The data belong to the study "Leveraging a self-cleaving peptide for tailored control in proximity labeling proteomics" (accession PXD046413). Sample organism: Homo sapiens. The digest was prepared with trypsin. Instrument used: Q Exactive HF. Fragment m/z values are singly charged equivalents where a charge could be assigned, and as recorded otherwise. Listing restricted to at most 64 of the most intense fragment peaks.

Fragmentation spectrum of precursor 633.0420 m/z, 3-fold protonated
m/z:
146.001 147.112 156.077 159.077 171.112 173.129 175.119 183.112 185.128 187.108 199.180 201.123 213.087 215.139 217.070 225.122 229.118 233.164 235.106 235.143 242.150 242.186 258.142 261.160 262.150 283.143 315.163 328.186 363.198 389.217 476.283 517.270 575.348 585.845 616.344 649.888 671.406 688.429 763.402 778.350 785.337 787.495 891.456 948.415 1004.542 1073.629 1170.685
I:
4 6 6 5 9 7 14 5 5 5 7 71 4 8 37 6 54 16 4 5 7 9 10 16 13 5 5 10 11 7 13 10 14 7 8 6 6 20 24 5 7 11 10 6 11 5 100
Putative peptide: DLVASLKPGTQVIVLSTR
ID confidence: 99%
Molecular formula: C84H149N23O26; Cleavages seen: 11 of 17; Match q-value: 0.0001; Protein: Sec1 family domain-containing protein 2 (SCFD2, Q8WU76); Residues the ladder does not order: D1-L2, A4-L6, G9-Q11, S16-T17
Ion assignments: 159.077: int. AS, 171.112: int. VA, 175.119: y1, 201.123: a2, 229.118: b2, 242.186: int. LK, 258.142: int. VAS, 328.186: b3, 363.198: y3, 476.283: y4, 575.348: y5, 585.845: y11 2+, 649.888: y12 2+, 671.406: y6-NH3, 688.429: y6, 787.495: y7, 1073.629: y10, 1170.685: y11